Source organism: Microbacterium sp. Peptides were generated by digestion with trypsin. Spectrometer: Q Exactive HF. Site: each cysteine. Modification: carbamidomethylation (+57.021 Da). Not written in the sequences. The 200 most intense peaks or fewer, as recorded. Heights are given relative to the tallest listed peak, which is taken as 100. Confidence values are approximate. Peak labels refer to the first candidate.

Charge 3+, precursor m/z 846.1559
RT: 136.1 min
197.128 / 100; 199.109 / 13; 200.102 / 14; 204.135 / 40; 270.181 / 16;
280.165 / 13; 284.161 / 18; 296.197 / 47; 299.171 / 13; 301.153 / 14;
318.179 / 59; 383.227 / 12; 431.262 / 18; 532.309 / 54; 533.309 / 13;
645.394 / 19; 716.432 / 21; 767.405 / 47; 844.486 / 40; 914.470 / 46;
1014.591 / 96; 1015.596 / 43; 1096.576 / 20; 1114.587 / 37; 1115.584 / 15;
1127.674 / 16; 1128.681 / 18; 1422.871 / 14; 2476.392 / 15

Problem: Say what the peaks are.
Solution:
mz,ion
204.135,y2 +GK
318.179,y3 +N
431.262,y4 +I
532.309,y5 +T
645.394,y6 +L
716.432,y7 +A
844.486,y8 +Q
1014.591,y10 +GL
1127.674,y11 +L
1422.871,y14 +PVV
199.109,b2 +PT
767.405,b9
914.470,b10 +F
1114.587,b12 +LS
301.153,y3-NH3
280.165,b3-H2O
1096.576,b12-H2O
270.181,a3
197.128,internal PV
200.102,internal AQ
284.161,internal SPV
296.197,internal PVV
299.171,internal GLQ
383.227,internal SPVV
533.309,y5 iso1
1015.596,y10 iso1
1115.584,b12 iso1
1128.681,y11 iso1

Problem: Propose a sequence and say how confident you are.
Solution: PTVAAGAAQFLSPVVLGLQALTINGK (99%)